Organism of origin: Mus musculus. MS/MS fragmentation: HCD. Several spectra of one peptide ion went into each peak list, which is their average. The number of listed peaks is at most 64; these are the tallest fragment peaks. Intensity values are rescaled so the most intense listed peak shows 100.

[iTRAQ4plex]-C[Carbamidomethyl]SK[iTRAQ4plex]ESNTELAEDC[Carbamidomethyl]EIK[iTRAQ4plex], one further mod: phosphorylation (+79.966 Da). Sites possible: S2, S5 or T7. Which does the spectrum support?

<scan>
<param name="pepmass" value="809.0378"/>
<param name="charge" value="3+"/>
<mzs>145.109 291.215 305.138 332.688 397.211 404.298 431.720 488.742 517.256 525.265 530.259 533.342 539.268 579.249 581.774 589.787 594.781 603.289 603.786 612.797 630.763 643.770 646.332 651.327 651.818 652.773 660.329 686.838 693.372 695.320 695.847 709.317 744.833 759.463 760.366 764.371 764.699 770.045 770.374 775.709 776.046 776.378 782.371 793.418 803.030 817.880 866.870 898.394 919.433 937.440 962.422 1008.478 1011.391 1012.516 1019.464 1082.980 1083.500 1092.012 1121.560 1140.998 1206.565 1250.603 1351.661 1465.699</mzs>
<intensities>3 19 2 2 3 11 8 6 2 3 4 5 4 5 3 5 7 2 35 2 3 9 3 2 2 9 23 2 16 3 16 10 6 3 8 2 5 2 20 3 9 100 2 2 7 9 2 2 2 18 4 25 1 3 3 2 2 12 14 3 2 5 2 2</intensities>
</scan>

Compatible with y10 at 1351.661 and y11 at 1465.699: S5. Not compatible: T7. What is seen for b3++ at 332.688, b4++ at 397.211 and b4 at 793.418 fits S5 and does not fit S2. The modified site is S5, giving [iTRAQ4plex]-C[Carbamidomethyl]SK[iTRAQ4plex]ES[Phospho]NTELAEDC[Carbamidomethyl]EIK[iTRAQ4plex].

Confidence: 99%
Peak labels:
m/z 291.22: y1
m/z 404.30: y2
m/z 533.34: y3
m/z 693.37: y4
m/z 937.44: y6
m/z 1008.48: y7
m/z 1121.56: y8
m/z 1250.60: y9
m/z 1351.66: y10
m/z 1465.70: y11
m/z 305.14: b1
m/z 332.69: b3++
m/z 793.42: b4
m/z 397.21: b4++
m/z 652.77: b8++
m/z 709.32: b9++
m/z 744.83: b10++
m/z 866.87: b12++
m/z 919.43: y6-H2O
m/z 431.72: b5-H3PO4++
m/z 488.74: b6-H3PO4++
m/z 539.27: b7-H3PO4++
m/z 579.25: b7-H2O++
m/z 1206.57: b8-H3PO4
m/z 603.79: b8-H3PO4++
m/z 643.77: b8-H2O++
m/z 660.33: b9-H3PO4++
m/z 695.85: b10-H3PO4++
m/z 760.37: b11-H3PO4++
m/z 817.88: b12-H3PO4++
m/z 962.42: b14-H3PO4++
m/z 776.38: precursor-H3PO4+++
m/z 803.03: precursor-H2O+++
m/z 145.11: cleaved tag